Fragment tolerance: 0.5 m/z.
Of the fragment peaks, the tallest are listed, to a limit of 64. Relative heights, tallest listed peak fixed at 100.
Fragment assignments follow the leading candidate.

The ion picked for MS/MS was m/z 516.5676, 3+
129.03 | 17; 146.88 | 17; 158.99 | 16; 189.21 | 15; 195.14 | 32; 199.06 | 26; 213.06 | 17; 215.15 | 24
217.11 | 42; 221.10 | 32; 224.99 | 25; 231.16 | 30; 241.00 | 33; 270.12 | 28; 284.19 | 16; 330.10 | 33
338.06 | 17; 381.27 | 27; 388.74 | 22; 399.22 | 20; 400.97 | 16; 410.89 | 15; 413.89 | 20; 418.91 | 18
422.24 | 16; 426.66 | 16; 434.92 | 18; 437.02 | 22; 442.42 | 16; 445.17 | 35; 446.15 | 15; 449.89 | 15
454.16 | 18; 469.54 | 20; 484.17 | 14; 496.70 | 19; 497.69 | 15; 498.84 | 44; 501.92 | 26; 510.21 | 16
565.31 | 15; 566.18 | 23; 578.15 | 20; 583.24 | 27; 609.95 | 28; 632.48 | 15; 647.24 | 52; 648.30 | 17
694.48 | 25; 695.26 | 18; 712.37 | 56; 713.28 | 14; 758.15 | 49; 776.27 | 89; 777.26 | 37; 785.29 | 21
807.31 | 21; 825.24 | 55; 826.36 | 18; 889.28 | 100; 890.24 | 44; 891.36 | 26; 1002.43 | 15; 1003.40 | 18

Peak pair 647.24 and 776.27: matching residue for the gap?
Taking the difference yields 129.03, in agreement with glutamate (E), residue mass 129.04.

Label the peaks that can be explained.
y(1)	146.88
y(2)	284.19
y(5)	647.24
y(6)	776.27
y(6)++	388.74
y(7)	889.28
y(7)++	445.17
y(8)	1002.43
y(8)++	501.92
y(9)++	566.18
y(10)++	609.95
y(1)-H2O	129.03
b(2)-H2O	241.00
a(2)	231.16
b(3) or b(6)++	330.10
y(5) isotope	648.30
y(6) isotope	777.26
y(7) isotope	890.24

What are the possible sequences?
  EEASEILEEM[Oxidation]SHK (confidence 0.99)

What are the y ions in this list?
y1, y2, y5, y6, y7, y8, y9 and y10.